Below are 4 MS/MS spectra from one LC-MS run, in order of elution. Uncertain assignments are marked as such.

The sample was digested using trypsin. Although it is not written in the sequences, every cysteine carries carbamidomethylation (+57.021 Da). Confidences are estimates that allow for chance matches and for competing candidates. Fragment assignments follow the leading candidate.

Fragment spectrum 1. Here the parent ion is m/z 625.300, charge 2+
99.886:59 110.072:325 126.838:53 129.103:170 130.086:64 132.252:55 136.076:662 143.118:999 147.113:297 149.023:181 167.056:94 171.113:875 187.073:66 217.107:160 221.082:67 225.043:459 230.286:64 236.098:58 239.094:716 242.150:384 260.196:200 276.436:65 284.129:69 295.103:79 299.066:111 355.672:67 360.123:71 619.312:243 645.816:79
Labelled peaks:
a2	143.12
b2	171.11
b3	242.15
y1	147.11
y5	619.31
y2	260.20
y1-H2O	129.10
internal PM[Oxidation]D	360.12
y1-NH3	130.09
Putative IDs:
1. AVAAGM[Oxidation]NPM[Oxidation]DLK (confidence 80%)

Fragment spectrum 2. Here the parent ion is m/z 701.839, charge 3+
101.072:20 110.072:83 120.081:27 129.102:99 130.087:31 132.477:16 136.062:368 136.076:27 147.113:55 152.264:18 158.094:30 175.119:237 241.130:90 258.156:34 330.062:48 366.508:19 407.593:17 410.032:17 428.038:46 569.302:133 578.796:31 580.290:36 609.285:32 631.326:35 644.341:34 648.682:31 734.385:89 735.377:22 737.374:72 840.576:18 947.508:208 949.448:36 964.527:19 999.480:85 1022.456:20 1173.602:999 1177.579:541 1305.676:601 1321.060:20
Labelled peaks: no ion series assigned
Putative IDs: unidentified

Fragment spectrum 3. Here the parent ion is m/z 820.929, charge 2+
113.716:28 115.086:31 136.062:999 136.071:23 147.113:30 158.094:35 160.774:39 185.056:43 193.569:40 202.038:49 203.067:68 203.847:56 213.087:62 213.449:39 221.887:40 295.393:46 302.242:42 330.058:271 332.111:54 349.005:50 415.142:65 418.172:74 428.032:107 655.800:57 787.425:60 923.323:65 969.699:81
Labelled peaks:
b2	203.07
b4-H2O	415.14
b3	332.11
b2-H2O	185.06
y1	147.11
Putative IDs:
1. SDETLNDIVHASVLK (confidence 45%)

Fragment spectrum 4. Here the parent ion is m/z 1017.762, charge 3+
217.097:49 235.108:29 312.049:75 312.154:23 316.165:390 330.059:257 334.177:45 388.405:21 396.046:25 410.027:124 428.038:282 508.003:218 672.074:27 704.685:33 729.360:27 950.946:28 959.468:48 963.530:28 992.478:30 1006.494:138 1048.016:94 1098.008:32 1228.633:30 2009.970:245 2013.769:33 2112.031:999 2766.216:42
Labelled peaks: no ion series assigned
Putative IDs: unidentified